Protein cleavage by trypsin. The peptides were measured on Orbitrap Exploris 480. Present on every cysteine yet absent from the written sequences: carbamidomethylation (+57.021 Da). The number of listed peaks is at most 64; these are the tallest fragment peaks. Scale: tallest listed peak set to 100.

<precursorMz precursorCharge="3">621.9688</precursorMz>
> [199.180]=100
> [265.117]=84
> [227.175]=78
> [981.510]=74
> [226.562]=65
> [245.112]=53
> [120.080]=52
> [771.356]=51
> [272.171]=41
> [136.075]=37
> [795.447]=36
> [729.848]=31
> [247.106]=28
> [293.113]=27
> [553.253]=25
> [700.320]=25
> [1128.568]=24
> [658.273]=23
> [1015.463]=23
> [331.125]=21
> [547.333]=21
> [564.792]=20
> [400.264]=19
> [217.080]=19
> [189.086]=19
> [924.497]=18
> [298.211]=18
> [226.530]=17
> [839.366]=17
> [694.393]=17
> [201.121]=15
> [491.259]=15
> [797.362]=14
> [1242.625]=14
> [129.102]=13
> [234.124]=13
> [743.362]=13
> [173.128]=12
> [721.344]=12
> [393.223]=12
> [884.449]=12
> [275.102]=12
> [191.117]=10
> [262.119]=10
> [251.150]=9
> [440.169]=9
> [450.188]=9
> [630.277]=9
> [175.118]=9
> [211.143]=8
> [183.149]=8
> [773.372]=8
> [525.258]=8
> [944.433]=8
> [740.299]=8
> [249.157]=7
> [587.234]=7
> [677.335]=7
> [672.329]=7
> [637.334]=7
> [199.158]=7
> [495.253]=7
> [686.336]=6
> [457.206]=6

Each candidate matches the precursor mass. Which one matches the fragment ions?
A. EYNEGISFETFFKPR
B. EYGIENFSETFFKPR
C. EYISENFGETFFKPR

C, that is, EYISENFGETFFKPR. b and y ions matched: 8 for A, 8 for B and 15 for C.

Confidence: 99%
Fragment assignments: 175.118 -> y1, 272.171 -> y2, 400.264 -> y3, 547.333 -> y4, 694.393 -> y5, 795.447 -> y6, 924.497 -> y7, 981.510 -> y8, 491.259 -> y8 2+, 1128.568 -> y9, 564.792 -> y9 2+, 1242.625 -> y10, 686.336 -> y11 2+, 729.848 -> y12 2+, 293.113 -> b2, 677.335 -> y11-H2O 2+, 721.344 -> y12-NH3 2+, 275.102 -> b2-H2O, 265.117 -> a2, 173.128 -> int. IS-CO, 189.086 -> int. SE-CO, 201.121 -> int. IS, 217.080 -> int. SE, 234.124 -> int. NF-CO, 262.119 -> int. NF, 331.125 -> int. SEN, 120.080 -> immonium F, 136.075 -> immonium Y